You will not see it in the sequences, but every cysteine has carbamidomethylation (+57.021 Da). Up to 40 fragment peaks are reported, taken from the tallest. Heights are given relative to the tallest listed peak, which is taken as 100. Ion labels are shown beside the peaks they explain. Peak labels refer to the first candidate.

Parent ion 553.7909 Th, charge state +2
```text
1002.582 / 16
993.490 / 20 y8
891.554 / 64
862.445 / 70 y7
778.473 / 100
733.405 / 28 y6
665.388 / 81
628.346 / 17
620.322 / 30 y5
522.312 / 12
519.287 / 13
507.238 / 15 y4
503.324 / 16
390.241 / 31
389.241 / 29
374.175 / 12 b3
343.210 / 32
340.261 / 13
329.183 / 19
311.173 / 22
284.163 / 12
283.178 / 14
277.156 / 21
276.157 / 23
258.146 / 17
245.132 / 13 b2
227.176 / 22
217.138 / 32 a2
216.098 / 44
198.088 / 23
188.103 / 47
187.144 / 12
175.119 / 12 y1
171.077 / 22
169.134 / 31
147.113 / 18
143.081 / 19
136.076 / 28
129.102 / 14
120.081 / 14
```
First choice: LMEILNSMR 99%
PTMs: none
Calculated mass: 1105.5624 Da
Mass error: +4.4 ppm
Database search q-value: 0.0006
Taxon: Mus musculus
Measured neutral mass: 1105.567 Da
Further peaks fit a co-eluting peptide: NTLIIYLEK, 2+, precursor 553.83. Ions: y1 147.113, b2 216.098, y2 276.157, b3 329.183, y3 389.241, y5 665.388, y6 778.473, y7 891.554

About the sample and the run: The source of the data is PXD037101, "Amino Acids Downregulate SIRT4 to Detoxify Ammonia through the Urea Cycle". Sample organism: Mus musculus. The sample: material: liver; extract: carbamyl-lysine peptide immunoenrichment. Enzyme: trypsin. Instrument: Orbitrap Fusion Lumos (fragmentation by HCD).